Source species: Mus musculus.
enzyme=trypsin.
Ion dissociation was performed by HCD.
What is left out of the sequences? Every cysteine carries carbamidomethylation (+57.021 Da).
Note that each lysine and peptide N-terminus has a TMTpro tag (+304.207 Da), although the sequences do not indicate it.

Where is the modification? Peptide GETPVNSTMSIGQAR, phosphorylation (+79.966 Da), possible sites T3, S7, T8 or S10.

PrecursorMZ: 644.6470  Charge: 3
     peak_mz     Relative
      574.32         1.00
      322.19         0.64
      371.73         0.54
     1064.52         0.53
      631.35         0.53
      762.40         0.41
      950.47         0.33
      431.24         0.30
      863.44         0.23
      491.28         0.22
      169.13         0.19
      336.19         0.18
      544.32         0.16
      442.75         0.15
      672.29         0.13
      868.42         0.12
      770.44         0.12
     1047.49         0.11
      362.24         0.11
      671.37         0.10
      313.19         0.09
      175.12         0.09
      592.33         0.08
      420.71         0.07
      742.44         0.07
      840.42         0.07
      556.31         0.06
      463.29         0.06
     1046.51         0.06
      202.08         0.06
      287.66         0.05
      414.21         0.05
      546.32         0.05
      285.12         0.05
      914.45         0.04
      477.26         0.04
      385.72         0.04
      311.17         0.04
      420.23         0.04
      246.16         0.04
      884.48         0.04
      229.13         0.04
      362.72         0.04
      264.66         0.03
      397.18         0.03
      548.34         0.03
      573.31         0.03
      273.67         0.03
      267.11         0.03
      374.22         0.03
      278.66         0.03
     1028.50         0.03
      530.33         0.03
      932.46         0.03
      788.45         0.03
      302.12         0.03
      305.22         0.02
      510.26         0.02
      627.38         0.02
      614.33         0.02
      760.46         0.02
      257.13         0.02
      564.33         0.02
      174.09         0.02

Localization to T3 is in line with b3+ at 672.29, y9+ at 950.47 and y10+ at 1064.52; localization to S7 is not. The ion evidence from y8+ at 863.44, y9+ at 950.47 and y10+ at 1064.52 matches a modified T3 and not a modification on T8. T3, not S10, is consistent with y6+ at 631.35, y7+ at 762.40 and y10+ at 1064.52. Site assignment: T3 (GET[+79.9663]PVNSTMSIGQAR).

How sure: 99%
Assignments: internal NS-CO 174.09, y1+ 175.12, internal NS 202.08, y2-NH3+ 229.13, y2+ 246.16, internal GQA 257.13, cleaved tag 305.22, internal PVN 311.17, b1+ 362.24, y3+ 374.22, y4-NH3+ 414.21, y4+ 431.24, a2+ 463.29, b2+ 491.28, y5+ 544.32, b3-H3PO4+ 574.32, y6-NH3+ 614.33, y6+ 631.35, b4-H3PO4+ 671.37, b3+ 672.29, y7+ 762.40, b5-H3PO4+ 770.44, a5+ 840.42, y8+ 863.44, b5+ 868.42, b6-H3PO4+ 884.48, y9-H2O+ 932.46, y9+ 950.47, y10-H2O+ 1046.51, y10-NH3+ 1047.49, y10+ 1064.52